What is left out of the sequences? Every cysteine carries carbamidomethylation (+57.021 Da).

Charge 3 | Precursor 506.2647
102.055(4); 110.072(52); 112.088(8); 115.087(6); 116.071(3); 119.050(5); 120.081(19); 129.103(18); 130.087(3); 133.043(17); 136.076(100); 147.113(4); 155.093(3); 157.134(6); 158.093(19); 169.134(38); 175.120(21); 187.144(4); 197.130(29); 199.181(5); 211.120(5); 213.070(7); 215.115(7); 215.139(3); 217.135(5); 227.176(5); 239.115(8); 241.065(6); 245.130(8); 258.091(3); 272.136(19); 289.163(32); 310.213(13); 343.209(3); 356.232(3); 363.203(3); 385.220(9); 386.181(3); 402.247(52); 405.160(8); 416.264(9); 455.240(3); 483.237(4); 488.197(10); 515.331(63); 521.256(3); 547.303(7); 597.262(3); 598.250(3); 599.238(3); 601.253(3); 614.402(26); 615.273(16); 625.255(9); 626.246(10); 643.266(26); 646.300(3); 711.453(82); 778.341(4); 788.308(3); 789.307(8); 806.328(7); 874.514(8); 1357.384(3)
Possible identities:
  CPFTHYPVILGGR 0.99
Chemical formula: C70H105N19O17S
Bond coverage: 9 of 12
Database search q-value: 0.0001
Source protein: Pyruvate:ferredoxin (Flavodoxin) oxidoreductase (HMPREF9195_00206, A0AA87NRN2)
Residues: 358-370
Order taken from the database: C1-P2, T4-H5
Peak identities: imm(H) at 110.072, imm(R-NH3) at 112.088, imm(F) at 120.081, a_1 at 133.043, imm(Y) at 136.076, y_1-NH3 at 158.093, internal PV-CO at 169.134, y_1 at 175.120, internal PV at 197.130, internal IL-CO at 199.181, internal TH-CO at 211.120, y_2-NH3 at 215.115, internal PF-CO at 217.135, internal IL at 227.176, internal TH at 239.115, internal PF at 245.130, b_2 at 258.091, y_3-NH3 at 272.136, y_3 at 289.163, internal PVI at 310.213, y_7^2 at 356.232, y_4-NH3 at 385.220, internal FTH at 386.181, y_4 at 402.247, b_3 at 405.160, internal PFTH at 483.237, b_4-H2O at 488.197, y_5 at 515.331, y_6 at 614.402, a_5 at 615.273, b_5-H2O at 625.255, b_5 at 643.266, internal PFTHY at 646.300, y_7 at 711.453, a_6 at 778.341, b_6 at 806.328, y_8 at 874.514

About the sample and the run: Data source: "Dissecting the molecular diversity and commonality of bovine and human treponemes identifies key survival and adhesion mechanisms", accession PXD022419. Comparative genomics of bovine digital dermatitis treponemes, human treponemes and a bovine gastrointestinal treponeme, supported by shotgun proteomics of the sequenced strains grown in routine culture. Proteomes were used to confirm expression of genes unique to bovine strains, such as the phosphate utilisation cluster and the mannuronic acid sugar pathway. Proteolysis was carried out with trypsin. The data come from Q Exactive.